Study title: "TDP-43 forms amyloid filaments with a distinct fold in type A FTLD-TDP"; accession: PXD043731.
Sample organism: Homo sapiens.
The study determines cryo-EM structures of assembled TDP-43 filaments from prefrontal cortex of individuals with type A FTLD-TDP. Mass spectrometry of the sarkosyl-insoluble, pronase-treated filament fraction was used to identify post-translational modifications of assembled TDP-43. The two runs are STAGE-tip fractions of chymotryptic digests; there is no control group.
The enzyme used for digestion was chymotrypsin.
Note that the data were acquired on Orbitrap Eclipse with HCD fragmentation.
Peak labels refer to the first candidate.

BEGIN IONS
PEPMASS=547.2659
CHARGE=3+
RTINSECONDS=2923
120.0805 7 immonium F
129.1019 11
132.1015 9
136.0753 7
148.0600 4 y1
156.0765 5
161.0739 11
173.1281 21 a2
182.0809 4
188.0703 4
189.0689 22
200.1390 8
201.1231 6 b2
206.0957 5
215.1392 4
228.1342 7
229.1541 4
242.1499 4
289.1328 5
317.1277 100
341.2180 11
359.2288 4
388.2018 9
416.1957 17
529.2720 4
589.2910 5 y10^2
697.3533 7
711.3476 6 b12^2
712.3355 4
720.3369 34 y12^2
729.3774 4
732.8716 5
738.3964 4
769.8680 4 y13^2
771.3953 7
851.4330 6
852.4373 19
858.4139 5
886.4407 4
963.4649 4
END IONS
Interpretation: TVFDRDNNRVGFAE
Certainty: fairly high, 90%
Other candidates: none close
Calculated mass: 1638.7750 Da | Precursor error: +0.5 ppm | Intensity explained: 21% | Bonds covered: 5 of 13 | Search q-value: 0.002 | Neutral mass: 1638.776 Da